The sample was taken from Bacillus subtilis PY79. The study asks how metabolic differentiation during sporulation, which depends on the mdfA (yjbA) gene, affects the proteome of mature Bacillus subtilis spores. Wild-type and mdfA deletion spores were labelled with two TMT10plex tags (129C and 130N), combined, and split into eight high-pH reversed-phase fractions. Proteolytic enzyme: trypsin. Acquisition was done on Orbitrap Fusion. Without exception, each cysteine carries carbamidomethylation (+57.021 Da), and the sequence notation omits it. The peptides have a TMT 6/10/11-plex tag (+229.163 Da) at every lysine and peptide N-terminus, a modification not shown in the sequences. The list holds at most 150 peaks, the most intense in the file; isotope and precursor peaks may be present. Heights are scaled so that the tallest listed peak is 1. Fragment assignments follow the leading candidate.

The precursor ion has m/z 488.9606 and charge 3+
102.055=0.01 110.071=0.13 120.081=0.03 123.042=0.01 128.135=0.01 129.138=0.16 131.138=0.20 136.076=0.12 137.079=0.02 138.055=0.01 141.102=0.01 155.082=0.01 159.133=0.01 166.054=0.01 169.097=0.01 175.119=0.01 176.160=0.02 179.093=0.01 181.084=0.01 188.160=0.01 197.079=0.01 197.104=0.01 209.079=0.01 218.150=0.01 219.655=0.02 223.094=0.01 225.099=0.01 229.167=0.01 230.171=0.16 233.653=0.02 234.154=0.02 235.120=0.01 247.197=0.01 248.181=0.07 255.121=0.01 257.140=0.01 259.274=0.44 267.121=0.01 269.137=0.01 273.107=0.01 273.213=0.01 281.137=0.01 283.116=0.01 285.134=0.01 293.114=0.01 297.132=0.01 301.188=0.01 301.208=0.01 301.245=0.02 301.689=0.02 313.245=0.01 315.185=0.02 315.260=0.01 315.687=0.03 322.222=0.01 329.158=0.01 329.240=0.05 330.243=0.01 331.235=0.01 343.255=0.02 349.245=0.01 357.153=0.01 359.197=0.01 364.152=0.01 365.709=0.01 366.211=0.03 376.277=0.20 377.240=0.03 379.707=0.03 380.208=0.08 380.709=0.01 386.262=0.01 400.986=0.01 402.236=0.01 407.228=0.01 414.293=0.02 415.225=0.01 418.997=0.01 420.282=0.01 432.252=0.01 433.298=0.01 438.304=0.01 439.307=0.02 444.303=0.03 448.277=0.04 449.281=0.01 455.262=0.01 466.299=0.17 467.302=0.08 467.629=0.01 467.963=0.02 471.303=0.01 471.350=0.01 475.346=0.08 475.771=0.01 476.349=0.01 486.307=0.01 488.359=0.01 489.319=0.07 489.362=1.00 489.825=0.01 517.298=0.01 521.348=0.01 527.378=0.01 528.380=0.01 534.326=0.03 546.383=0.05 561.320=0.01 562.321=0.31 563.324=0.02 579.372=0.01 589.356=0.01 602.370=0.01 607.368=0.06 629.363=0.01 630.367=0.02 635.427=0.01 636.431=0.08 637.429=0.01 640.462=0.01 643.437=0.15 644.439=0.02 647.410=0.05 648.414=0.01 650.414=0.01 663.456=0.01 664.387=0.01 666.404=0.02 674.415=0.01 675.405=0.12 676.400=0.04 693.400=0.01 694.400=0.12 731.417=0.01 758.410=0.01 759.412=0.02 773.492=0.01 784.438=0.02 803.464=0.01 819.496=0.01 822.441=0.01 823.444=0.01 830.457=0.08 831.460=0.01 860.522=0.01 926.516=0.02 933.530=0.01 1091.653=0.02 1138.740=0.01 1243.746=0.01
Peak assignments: 120.081 -> Imm-F; 128.135 -> reporter ion; 129.138 -> reporter ion; 131.138 -> reporter ion; 230.171 -> intact tag; 322.222 -> y4++; 349.245 -> a1+; 376.277 -> y1+; 377.240 -> b1+; 420.282 -> a2+; 448.277 -> b2+; 449.281 -> b2+ isotope; 467.629 -> p-CH4SO+++; 475.346 -> y2+; 476.349 -> y2+ isotope; 534.326 -> a3+; 546.383 -> y3+; 562.321 -> b3+; 563.324 -> b3+ isotope; 643.437 -> y4+; 644.439 -> y4+ isotope; 647.410 -> a4+; 648.414 -> a4+ isotope; 675.405 -> b4+; 822.441 -> b5+; 823.444 -> b5+ isotope
Rank 1: FANIM(+15.99)PAVK
Match probability: 0.99
Matched intensity: 32%
Species: Bacillus subtilis
Precursor neutral mass: 1463.860 Da